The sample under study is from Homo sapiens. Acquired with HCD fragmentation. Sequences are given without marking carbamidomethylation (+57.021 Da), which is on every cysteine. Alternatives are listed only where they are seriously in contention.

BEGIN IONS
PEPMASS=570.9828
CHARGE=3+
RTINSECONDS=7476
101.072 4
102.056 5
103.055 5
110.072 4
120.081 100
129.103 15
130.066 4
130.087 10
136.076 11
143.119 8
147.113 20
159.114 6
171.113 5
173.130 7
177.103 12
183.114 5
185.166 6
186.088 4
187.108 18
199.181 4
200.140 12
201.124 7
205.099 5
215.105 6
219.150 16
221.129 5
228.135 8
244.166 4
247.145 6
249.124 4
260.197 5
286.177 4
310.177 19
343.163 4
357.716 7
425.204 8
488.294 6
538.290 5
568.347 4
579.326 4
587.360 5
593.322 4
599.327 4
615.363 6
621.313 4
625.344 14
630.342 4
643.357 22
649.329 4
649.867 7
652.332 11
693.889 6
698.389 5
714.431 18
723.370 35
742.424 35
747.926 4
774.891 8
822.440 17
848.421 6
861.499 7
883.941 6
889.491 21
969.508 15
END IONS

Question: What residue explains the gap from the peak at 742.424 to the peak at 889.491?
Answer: A difference of 147.067 is observed; it matches phenylalanine (F), residue mass 147.068.

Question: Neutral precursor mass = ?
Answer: Subtract 1.00728 from the m/z and multiply the result by 3: 1709.927 Da.

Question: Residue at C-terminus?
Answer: K = lysine.

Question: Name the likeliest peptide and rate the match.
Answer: AGRLGSTVFVANLDYK [secure, 99%]

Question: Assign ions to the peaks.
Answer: a2 at 101.07 | imm. F at 120.08 | y1-H2O at 129.10 | y1-NH3 at 130.09 | imm. Y at 136.08 | int LG-CO at 143.12 | y1 at 147.11 | int LG at 171.11 | int TV-CO at 173.13 | int TV-H2O at 183.11 | int AN at 186.09 | int NL-CO at 200.14 | int TV at 201.12 | int VF-CO at 219.15 | int NL at 228.14 | int VF at 247.15 | y2 at 310.18 | int NLD at 343.16 | y3 at 425.20 | y4 at 538.29 | a7 at 615.36 | b7-H2O at 625.34 | b7 at 643.36 | y5 at 652.33 | a8 at 714.43 | y6 at 723.37 | b8 at 742.42 | y7 at 822.44 | a9 at 861.50 | b9 at 889.49 | y8 at 969.51

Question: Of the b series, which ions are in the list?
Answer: b7, b8 and b9.

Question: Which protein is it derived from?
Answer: Heterogeneous nuclear ribonucleoprotein M (HNRNPM, P52272), residues 199 to 214.

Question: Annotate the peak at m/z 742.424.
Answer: m/z 742.424: b8, the first 8 residues (AGRLGSTV), charge 1+.